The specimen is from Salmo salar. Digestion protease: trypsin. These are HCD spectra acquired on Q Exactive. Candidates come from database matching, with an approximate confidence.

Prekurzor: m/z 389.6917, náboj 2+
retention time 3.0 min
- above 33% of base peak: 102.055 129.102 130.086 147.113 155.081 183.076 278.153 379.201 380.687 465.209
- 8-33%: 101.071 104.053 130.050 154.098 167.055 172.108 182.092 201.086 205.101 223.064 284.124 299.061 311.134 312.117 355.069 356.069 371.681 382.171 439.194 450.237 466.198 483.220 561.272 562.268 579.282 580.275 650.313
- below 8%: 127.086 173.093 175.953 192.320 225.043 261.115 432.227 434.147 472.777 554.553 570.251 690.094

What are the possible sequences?
QAEATMK
Match probability: 0.99

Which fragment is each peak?
a(1) = 101.071 | imm(E) = 102.055 | imm(M) = 104.053 | y(1)-H2O = 129.102 | y(1)-NH3 = 130.086 | y(1) = 147.113 | int. AT-H2O = 155.081 | a(2) = 172.108 | int. AT = 173.093 | b(2)-H2O = 182.092 | b(2)-NH3 = 183.076 | int. AE = 201.086 | y(2) = 278.153 | b(3)-H2O = 311.134 | b(3)-NH3 = 312.117 | y(3) = 379.201 | parent-H2O^2+ = 380.687 | b(4)-H2O = 382.171 | y(4)-H2O = 432.227 | y(4) = 450.237 | b(5)-H2O = 483.220 | y(5)-H2O = 561.272 | y(5) = 579.282 | y(6) = 650.313

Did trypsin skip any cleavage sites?
None present.

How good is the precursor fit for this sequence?
Against the calculated m/z of 389.6918, the error is -0.3 ppm.

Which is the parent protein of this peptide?
Complement C3 (LOC106595495, A0A1S3QRL5), residues 448 to 454 (shared; other genes: 2).

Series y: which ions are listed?
y1, y2, y3, y4, y5 and y6.